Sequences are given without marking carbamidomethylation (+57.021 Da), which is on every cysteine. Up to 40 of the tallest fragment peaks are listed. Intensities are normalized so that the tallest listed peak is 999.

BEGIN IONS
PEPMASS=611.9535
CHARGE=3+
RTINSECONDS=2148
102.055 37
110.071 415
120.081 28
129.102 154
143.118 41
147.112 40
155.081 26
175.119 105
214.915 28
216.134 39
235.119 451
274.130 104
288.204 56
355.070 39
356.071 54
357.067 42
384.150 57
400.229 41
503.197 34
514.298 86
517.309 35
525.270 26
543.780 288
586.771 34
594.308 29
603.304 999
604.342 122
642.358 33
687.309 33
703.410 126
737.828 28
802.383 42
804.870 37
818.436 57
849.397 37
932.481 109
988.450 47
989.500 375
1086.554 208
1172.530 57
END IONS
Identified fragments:
m/z 175.119: y1+
m/z 288.204: y2+
m/z 514.298: y4+
m/z 642.358: y5+
m/z 802.383: y6+
m/z 988.450: y8+
m/z 1172.530: y10+
m/z 586.771: y10++
m/z 235.119: b2+
m/z 525.270: int(PSKPD)
m/z 102.055: immonium E
m/z 110.071: immonium H
Leading candidate: HPSKPDPSGECQPELR - confident
Modified residues: only the fixed ones
Formula: C76H120N24O27S
Precursor mass error: -4.8 ppm
Explained intensity: 30%
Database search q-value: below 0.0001
Source protein: Histone-binding protein RBBP4-like N-terminal domain-containing protein (DPMN_054108, A0A9D4CNW6)
Protein positions: 158-173
Precursor neutral mass: 1832.839 Da
Stretches of unproven order: H1-P2, S3-D6, P7-S8, G9-E10, P13-E14

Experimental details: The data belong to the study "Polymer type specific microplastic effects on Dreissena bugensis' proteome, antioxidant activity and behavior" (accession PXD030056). Species: Dreissena rostriformis bugensis. Digestion was done with trypsin. Analysis was carried out on Q Exactive HF-X.